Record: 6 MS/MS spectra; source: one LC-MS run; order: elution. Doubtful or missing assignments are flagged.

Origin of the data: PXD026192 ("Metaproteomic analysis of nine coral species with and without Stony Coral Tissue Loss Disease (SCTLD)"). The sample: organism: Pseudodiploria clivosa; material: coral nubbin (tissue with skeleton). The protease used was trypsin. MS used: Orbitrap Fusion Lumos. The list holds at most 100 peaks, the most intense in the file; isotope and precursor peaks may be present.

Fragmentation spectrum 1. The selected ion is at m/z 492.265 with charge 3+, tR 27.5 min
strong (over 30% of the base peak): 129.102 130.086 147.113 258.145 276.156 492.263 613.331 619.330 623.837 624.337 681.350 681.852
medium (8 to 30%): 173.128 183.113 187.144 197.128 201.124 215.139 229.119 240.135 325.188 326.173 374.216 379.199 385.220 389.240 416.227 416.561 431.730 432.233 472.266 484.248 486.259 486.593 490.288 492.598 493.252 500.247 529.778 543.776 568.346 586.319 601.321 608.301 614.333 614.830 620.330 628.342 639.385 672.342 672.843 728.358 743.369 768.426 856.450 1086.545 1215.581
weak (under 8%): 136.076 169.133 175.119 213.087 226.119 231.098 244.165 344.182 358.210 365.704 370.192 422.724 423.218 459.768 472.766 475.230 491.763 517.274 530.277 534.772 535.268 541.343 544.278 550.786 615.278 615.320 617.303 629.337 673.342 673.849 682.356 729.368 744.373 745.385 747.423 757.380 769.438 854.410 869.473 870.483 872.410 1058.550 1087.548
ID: none found

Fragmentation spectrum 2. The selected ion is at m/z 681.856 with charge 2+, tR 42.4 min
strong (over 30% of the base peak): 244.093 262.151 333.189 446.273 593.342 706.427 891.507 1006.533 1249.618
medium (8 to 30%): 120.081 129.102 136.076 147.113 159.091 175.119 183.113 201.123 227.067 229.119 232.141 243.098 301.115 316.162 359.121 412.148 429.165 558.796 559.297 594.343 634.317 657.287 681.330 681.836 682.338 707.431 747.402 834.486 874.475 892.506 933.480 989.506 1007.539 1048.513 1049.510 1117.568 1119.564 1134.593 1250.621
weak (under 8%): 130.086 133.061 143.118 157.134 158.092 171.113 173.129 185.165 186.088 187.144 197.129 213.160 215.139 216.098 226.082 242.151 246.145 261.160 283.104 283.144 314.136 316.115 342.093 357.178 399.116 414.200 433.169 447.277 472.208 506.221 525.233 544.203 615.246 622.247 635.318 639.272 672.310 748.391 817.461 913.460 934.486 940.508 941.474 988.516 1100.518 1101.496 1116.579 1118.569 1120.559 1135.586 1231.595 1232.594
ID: INEN[+0.9840]GQLFITGR
Estimated probability: 65%
Alternative assignments: IN[+0.9840]ENGQLFITGR [30%]
Ion assignments (top candidate):
  120.081 imm(F)
  158.092 y1-NH3
  175.119 y1
  186.088 int(GQ)
  187.144 int(IT-CO)
  197.129 int(IT-H2O)
  215.139 int(IT)
  216.098 int(NE-CO)
  226.082 int(NE-H2O)
  232.141 y2
  242.151 int(QL)
  244.093 int(NE)
  261.160 int(LF)
  301.115 int(N[+0.9840]GQ)
  316.162 y3-NH3
  333.189 y3
  357.178 b3
  359.121 int(NEN[+0.9840])
  414.200 int(N[+0.9840]GQL)
  446.273 y4
  447.277 y4 iso1
  472.208 b4
  593.342 y5
  594.343 y5 iso1
  639.272 b6-H2O
  657.287 b6
  706.427 y6
  707.431 y6 iso1
  817.461 y7-NH3
  834.486 y7
  874.475 y8-NH3
  891.507 y8
  892.506 y8 iso1
  988.516 y9-H2O
  989.506 y9-NH3
  1006.533 y9
  1007.539 y9 iso1
  1117.568 y10-H2O
  1118.569 y10-H2O iso1
  1119.564 y10-H2O iso2
  1120.559 y10-H2O iso3
  1232.594 y11-NH3
  1249.618 y11
  1250.621 y11 iso1

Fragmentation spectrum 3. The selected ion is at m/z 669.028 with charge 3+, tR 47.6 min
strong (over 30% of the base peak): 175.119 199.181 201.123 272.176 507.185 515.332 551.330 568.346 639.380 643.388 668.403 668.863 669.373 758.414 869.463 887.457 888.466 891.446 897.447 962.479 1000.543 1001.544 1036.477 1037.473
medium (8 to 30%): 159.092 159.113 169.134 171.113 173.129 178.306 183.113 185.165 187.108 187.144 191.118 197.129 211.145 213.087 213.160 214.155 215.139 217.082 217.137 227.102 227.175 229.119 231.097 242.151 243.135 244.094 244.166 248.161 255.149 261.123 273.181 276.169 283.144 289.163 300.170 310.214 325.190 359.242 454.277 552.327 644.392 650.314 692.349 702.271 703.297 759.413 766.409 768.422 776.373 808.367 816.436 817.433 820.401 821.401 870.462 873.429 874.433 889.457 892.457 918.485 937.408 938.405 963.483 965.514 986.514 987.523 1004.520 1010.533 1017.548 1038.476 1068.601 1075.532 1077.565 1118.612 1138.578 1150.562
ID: Q[+0.9840]ISKDYGVLLEDQGVALR
Estimated probability: 70%
Alternative assignments: QISKDYGVLLEDQGVALR as its M+1 isotope [15%]; something else [15%]
Ion assignments (top candidate):
  175.119 y1
  215.139 a2
  243.135 b2
  359.242 y3
  515.332 y5
  643.388 y6
  644.392 y6 iso1
  758.414 y7
  759.413 y7 iso1
  874.433 b8-H2O
  887.457 y8
  888.466 y8 iso1
  987.523 b9-H2O
  1000.543 y9
  1001.544 y9 iso1
  1118.612 b10

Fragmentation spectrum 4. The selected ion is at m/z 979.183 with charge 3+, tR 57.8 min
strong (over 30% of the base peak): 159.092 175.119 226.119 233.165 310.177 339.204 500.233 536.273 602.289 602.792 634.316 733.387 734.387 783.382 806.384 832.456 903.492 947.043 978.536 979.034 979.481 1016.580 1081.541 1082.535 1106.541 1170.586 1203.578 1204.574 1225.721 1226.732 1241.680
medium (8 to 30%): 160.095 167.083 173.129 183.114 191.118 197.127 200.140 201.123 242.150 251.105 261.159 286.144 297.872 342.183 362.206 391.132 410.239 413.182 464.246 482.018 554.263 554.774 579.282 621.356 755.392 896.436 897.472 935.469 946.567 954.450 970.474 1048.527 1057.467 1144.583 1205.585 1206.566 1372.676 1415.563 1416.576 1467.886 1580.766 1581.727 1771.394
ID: IQDAFAHIGQPSSIDLPQIAVVGSQSAGK as its M+1 isotope
Estimated probability: 90%
Alternative assignments: none found
PTMs: none | Explained intensity: 31% | Backbone bonds with an ion: 11 of 28 | Order taken from the database: I1-Q2, D3-H7, I8-Q10, P11-D15, P17-Q18, G23-Q25, S26-K29
Ion assignments:
  242.150 b2
  339.204 int(LPQ)
  362.206 y4
  410.239 int(PQIA)
  621.356 y13(2+)
  634.316 y7
  733.387 y8
  734.387 y8 iso1
  783.382 b7
  832.456 y9
  903.492 y10
  935.469 b9-H2O
  1016.580 y11
  1081.541 b10
  1082.535 b10 iso1
  1241.680 y13
  1580.766 b15

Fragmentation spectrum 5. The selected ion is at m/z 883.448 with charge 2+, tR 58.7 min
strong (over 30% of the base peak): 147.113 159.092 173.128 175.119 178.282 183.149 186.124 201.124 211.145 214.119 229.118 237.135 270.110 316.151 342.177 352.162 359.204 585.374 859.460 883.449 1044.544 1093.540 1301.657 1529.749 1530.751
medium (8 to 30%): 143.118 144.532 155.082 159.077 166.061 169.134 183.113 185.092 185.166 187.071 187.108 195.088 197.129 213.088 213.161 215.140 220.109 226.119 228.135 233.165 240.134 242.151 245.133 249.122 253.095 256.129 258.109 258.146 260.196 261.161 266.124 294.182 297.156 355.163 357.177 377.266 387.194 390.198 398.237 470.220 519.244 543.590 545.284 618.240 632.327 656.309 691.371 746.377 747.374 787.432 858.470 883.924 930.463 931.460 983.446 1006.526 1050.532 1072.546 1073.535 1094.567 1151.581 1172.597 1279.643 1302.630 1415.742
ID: VHDIEQWASN[+0.9840]LLPSR
Estimated probability: 99%
Alternative assignments: none found
PTMs: deamidation on N10 | Explained intensity: 26% | Backbone bonds with an ion: 10 of 14 | Order taken from the database: V1-H2, S9-N10, P13-S14
Ion assignments:
  159.092 imm(W)
  175.119 y1
  237.135 b2
  316.151 int(SN[+0.9840]L)
  342.177 y3-NH3
  352.162 b3
  359.204 y3
  585.374 y5
  787.432 y7
  858.470 y8
  883.449 parent(2+)
  1044.544 y9
  1172.597 y10
  1301.657 y11
  1529.749 y13
  1530.751 y13 iso1

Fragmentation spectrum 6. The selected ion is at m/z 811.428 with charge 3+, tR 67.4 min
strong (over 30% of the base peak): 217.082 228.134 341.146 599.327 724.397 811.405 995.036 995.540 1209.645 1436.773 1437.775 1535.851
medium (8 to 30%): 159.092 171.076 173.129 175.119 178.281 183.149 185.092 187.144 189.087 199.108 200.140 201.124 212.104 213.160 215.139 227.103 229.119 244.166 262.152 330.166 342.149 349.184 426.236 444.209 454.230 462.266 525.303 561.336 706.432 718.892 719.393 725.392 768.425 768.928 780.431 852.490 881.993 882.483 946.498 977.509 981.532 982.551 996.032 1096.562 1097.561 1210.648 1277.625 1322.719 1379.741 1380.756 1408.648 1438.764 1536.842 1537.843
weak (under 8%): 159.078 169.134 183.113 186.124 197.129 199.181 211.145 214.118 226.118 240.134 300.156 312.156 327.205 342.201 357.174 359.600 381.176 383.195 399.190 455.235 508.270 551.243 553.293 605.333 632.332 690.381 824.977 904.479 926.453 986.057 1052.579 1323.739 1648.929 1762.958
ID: no reliable match